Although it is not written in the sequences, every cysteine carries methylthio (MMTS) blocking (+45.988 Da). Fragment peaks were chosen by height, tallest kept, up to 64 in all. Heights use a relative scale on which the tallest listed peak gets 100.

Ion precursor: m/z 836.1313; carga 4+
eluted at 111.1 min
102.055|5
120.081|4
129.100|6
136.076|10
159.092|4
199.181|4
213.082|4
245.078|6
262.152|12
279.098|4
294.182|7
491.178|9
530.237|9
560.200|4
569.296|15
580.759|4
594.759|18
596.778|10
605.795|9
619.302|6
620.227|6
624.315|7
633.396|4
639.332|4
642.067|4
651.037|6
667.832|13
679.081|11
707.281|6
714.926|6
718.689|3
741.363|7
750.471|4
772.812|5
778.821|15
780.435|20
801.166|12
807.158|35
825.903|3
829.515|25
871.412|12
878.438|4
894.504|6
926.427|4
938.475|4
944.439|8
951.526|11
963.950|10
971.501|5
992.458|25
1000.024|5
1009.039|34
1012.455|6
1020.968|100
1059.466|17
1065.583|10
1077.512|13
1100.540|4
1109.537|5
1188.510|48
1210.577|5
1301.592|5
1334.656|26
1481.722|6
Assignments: 294.182 [y2], 624.315 [y5], 971.501 [y8], 1100.540 [y9], 619.302 [y10++], 1334.656 [y11], 667.832 [y11++], 1481.722 [y12], 741.363 [y12++], 871.412 [y14++], 963.950 [y16++], 992.458 [y17++], 1020.968 [y18++], 1077.512 [y19++], 569.296 [b5], 944.439 [b8], 1059.466 [b9], 530.237 [b9++], 1188.510 [b10], 594.759 [b10++], 1301.592 [b11], 1012.455 [y18-NH3++], 926.427 [b8-H2O], 245.078 [internal-DE], 279.098 [internal-DY], 491.178 [internal-PDYD], 102.055 [imm(E)], 120.081 [imm(F)], 136.076 [imm(Y)], 159.092 [imm(W)]
Proposed peptides:
* KPN[Deamidated]DIPDYDEIGGGQEMFPHEYAISGWFK - about even, 50%
* KPN[Deamidated]DLPDYDEIGGGQEMFPHEYAISGWFK - about even, 50%
The I/L forms fit the peaks equally well.
Precursor neutral mass: 3340.496 Da

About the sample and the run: Proteolysis: trypsin. The instrument used was LTQ Orbitrap Elite.